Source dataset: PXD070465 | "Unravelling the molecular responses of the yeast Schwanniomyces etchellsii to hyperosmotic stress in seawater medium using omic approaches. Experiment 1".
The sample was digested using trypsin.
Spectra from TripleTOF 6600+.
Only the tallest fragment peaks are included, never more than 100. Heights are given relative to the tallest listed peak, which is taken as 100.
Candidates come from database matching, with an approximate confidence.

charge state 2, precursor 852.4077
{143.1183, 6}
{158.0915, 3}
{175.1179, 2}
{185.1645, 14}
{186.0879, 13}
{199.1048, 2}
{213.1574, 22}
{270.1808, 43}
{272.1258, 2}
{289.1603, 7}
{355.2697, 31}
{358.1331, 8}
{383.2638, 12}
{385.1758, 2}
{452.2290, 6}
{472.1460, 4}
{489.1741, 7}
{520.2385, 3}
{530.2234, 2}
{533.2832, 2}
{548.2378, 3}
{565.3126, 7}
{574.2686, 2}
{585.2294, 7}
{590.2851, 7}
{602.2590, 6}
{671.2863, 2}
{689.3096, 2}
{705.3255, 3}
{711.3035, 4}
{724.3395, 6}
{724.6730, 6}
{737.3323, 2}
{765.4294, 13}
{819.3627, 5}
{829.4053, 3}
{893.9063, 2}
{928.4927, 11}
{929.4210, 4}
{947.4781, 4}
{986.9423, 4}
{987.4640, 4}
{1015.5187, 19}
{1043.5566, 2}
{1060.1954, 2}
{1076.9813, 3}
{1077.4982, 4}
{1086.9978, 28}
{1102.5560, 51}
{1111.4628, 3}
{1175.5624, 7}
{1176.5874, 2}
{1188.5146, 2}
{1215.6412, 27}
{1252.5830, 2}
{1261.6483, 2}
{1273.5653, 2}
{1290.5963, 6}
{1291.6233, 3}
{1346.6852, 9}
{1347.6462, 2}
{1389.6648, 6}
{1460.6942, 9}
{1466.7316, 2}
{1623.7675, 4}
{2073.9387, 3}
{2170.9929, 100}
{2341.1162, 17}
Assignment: NAGDMISSYSILYNR, confident, 99%
Modified residues: none | Formula: C73H114N20O25S | Calculated mass: 1702.7985 Da | Share of listed intensity explained: 34% | Backbone bonds with an ion: 11 of 14 | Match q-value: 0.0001 | Order not shown by the fragments: N1-A2, G3-D4, S10-I11
Peak labels: 158.09 (a2); 175.12 (y1); 186.09 (b2); 289.16 (y2); 358.13 (b4); 452.23 (y3); 472.15 (b5-NH3); 489.17 (b5); 565.31 (y4); 574.27 (a6); 585.23 (b6-NH3); 602.26 (b6); 671.29 (b7-H2O); 765.43 (y6); 928.49 (y7); 1015.52 (y8); 1102.56 (y9); 1215.64 (y10); 1252.58 (b12); 1346.69 (y11)
Likely also present: LVGIPTDAYYAVDDIKNDGSAAER, charge 3, m/z 851.76; its peaks: 270.18 (b3); 383.26 (b4); 819.36 (y8); 1175.56 (y11); 1290.60 (y12); 1389.66 (y13); 1460.69 (y14); 1623.77 (y15); 2073.94 (y19); 2170.99 (y20); 2341.12 (y22)